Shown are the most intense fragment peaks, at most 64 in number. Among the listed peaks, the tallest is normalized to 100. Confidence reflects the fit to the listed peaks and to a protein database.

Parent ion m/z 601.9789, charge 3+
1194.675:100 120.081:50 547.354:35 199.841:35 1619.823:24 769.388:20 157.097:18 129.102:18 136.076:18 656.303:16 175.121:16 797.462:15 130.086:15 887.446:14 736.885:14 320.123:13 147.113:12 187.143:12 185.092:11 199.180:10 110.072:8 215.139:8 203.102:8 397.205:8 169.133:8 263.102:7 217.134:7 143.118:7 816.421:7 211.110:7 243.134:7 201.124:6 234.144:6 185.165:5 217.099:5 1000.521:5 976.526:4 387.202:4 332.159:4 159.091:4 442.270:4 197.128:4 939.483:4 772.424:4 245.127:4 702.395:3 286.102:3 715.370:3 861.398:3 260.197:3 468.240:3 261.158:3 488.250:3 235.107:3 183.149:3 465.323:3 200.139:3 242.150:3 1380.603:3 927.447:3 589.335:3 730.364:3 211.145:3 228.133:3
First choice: SPFYDPSGRPMLPLAR, probability 90%
Mods: none
Chemical formula: C82H126N22O22S
Calculated monoisotopic mass: 1802.9138 Da
Precursor error: +0.6 ppm
Bonds covered: 5 of 15
Protein: Spondin-1 (410824, A0A7M7GX52)
Species: Apis mellifera
Order taken from the database: S1-P2, Y4-D5, P6-R9, P10-A15
Ions assigned:
y(1)	175.121
y(7)	797.462
y(11)	1194.675
y(13) 2+	736.885
y(14)	1619.823
b(2)	185.092
b(3)	332.159
y(11)-NH3 2+	589.335
a(2)	157.097
internal LP-CO	183.149
internal LP	211.145
internal PF-CO	217.134
internal PF	245.127
Imm-F	120.081
Imm-Y	136.076

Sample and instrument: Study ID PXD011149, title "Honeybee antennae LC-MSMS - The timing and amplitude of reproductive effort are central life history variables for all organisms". Species: Apis mellifera. Digest: trypsin. Spectrometer: Q Exactive.